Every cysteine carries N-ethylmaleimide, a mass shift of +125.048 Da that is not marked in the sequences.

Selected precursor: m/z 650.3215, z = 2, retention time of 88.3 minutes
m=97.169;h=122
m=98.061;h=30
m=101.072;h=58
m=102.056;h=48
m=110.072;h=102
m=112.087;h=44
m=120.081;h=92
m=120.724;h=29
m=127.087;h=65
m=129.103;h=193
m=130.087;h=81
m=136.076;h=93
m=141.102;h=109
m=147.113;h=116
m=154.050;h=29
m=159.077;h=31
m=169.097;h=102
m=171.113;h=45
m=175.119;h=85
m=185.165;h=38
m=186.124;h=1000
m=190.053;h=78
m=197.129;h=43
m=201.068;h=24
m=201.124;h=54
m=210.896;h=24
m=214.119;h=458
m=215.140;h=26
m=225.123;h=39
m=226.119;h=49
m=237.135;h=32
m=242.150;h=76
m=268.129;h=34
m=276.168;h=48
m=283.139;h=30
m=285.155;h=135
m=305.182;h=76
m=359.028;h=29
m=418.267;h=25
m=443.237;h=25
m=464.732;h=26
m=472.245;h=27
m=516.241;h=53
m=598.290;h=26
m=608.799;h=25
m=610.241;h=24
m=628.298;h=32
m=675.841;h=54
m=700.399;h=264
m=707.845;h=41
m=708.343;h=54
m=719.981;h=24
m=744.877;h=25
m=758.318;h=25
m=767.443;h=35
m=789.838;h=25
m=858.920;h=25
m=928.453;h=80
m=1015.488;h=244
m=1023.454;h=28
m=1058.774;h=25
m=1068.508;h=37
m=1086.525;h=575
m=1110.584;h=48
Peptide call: NVASCPNAIASK
How sure: 0.99
Formula: C54H90N16O19S
Monoisotopic mass: 1298.6289 Da
Mass error: -0.3 ppm
Explained intensity: 61%
Protein: NAD(+) hydrolase sarm1 (Sarm, Q6IDD9)
Protein positions: 655-666
Taxon: Drosophila melanogaster
Order not fixed by the main ion series: N1-V2, P6-A8, A10-S11
Labelled peaks: [(129.10, "y1-H2O"), (130.09, "y1-NH3"), (147.11, "y1"), (159.08, "AS internal"), (171.11, "VA internal"), (186.12, "a2"), (214.12, "b2"), (268.13, "b3-NH3"), (283.14, "PNA internal"), (285.16, "b3"), (305.18, "y3"), (418.27, "y4"), (464.73, "y8^2+"), (700.40, "y7"), (928.45, "y8"), (1015.49, "y9"), (1068.51, "y10-H2O"), (1086.53, "y10")]

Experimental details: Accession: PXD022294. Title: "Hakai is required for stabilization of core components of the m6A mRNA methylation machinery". The sample material stems from Drosophila melanogaster. The sample: strain: S2R+; material: cells; genotype: control knockdown (lacZ dsRNA). Cleavage enzyme: trypsin. Instrument used: Q Exactive Plus. Fragmentation used: HCD.